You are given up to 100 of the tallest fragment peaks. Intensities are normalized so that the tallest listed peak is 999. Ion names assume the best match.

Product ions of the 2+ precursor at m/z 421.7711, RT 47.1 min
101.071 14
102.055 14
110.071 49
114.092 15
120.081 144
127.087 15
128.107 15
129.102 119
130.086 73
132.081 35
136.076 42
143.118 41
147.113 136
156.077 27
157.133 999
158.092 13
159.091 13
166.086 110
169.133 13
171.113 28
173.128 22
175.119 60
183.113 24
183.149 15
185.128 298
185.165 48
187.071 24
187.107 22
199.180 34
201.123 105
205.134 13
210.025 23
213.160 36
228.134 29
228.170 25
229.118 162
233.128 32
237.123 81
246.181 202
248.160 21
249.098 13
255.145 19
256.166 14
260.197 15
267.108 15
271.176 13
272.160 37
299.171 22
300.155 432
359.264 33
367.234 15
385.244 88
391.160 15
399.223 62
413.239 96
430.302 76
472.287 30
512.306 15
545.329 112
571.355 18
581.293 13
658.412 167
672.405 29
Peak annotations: 147.113 y1, 246.181 y2, 359.264 y3, 430.302 y4, 545.329 y5, 658.412 y6, 185.128 b2, 413.239 b4, 129.102 y1-H2O, 130.086 y1-NH3, 228.170 y2-H2O, 157.133 a2, 385.244 a4, 185.165 int(IV-CO), 187.071 int(DA), 201.123 int(ID-CO), 213.160 int(IV), 229.118 int(ID), 300.155 int(IDA), 399.223 int(DAIV)
Best hit: AIIDAIVK
Probability: 0.99
Mods: none | Theoretical neutral mass: 841.5273 Da | Error: +0.4 ppm | Cleavages seen: 6 of 7 | Protein match: NAD(P)H-quinone oxidoreductase subunit K (ndhK, Q31P08) | Organism: Synechococcus elongatus | Neutral mass: 841.528 Da | Order not shown by the fragments: A1-I2

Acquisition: The sample was sourced from Synechococcus elongatus PCC 7942 = FACHB-805. The sample: strain: PCC 7942; material: isolated thylakoid membranes; genotype: wild type; medium: BG11; treatment: growth light (40 µmol photons m-2 s-1); time: 14 days. The protein sample was treated with trypsin for digestion. The spectra were recorded on Q Exactive.